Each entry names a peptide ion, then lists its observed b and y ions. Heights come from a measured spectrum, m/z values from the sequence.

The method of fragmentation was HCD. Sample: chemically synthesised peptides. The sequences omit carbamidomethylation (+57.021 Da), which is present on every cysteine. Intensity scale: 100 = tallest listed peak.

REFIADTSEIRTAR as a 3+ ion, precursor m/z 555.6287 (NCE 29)
(175.12, 9) y1
(246.16, 1) y2
(286.15, 2) b2
(308.70, 40) y5++
(347.20, 4) y3
(416.74, 1) y7++
(417.21, 1) b7++
(433.22, 3) b3
(467.26, 100) y8++
(524.77, 2) y9++
(546.30, 5) b4
(560.29, 3) y10++
(616.83, 2) y11++
(617.34, 5) b5
(659.84, 2) b11++
(690.37, 6) y12++
(710.36, 2) b12++
(732.37, 43) b6
(745.88, 10) b13++
(754.89, 12) y13++
(833.42, 2) b7
(920.45, 2) b8
(1049.49, 8) b9

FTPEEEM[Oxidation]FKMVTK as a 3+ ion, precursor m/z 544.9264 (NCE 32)
(147.11, 25) y1
(248.16, 24) y2
(249.12, 30) b2
(347.23, 6) y3
(478.27, 8) y4
(515.26, 2) y8++
(579.78, 15) y9++
(606.36, 5) y5
(644.30, 19) y10++
(692.83, 100) y11++
(753.43, 8) y6
(900.47, 4) y7
(1029.51, 6) y8
(1158.55, 8) y9
(1287.60, 2) y10

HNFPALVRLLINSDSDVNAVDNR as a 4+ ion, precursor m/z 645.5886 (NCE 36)
(175.12, 14) y1
(252.11, 81) b2
(289.16, 92) y2
(399.18, 35) b3
(404.19, 39) y3
(468.26, 6) b8++
(503.26, 47) y4
(524.81, 17) b9++
(567.27, 7) b5
(574.29, 47) y5
(581.35, 40) b10++
(637.89, 28) b11++
(680.35, 7) b6
(688.34, 100) y6
(693.03, 3) b19+++
(694.91, 24) b12++
(738.43, 9) b13++
(776.75, 2) y21+++
(779.42, 3) b7
(787.41, 20) y7
(795.94, 12) b14++
(839.46, 11) b15++
(896.97, 37) b16++
(902.43, 7) y8
(946.50, 4) b17++
(989.46, 8) y9
(1003.53, 3) b18++
(1161.69, 4) b10

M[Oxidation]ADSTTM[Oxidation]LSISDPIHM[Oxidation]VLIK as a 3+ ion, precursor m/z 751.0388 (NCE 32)
(147.11, 56) y1
(219.08, 100) b2
(260.20, 36) y2
(334.11, 52) b3
(373.28, 18) y3
(378.73, 12) y6++
(421.14, 14) b4
(472.35, 11) y4
(483.79, 55) y8++
(541.31, 8) y9++
(584.82, 26) y10++
(619.38, 11) y5
(623.23, 7) b6
(641.37, 15) y11++
(684.88, 29) y12++
(741.42, 22) y13++
(756.44, 33) y6
(770.27, 11) b7
(814.94, 15) y14++
(865.46, 9) y15++
(915.99, 13) y16++
(966.58, 81) y8
(996.46, 8) b18++
(1017.02, 13) y18++
(1052.54, 10) y19++
(1081.61, 22) y9
(1168.64, 65) y10
(1281.72, 15) y11
(1368.76, 27) y12
(1481.84, 11) y13

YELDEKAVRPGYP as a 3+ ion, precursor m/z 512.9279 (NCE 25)
(116.07, 45) y1
(279.13, 1) y2
(293.11, 44) b2
(406.20, 3) b3
(425.20, 1) b7++
(433.21, 4) y4
(444.26, 4) y8++
(508.78, 32) y9++
(521.22, 10) b4
(552.79, 4) b9++
(566.29, 12) y10++
(589.31, 5) y5
(622.84, 100) y11++
(629.82, 7) b11++
(650.27, 2) b5
(687.36, 53) y12++
(688.38, 15) y6
(711.36, 40) b12++
(759.41, 11) y7